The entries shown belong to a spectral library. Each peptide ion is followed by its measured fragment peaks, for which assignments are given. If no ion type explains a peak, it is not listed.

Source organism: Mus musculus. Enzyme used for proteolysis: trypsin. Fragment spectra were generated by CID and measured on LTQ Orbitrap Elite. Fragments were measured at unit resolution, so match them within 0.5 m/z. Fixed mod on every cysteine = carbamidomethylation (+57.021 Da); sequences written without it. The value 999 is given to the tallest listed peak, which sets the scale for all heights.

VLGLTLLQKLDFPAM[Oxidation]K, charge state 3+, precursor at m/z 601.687
185.2 33 a2
213.1 40 b2
483.4 25 y8++
592.4 106 y5-NH3
593.6 12 y5-NH3 M+1
609.4 29 y5
610.6 13 y5 M+1
660.4 33 y11++
671.1 104 b12++
711.3 137 y12++ or b13-H2O++
724.4 50 y6
725.5 22 y6 M+1
796.2 999 y14++
829.2 21 b15++
852.7 86 y15++
Posterior probability: 0.99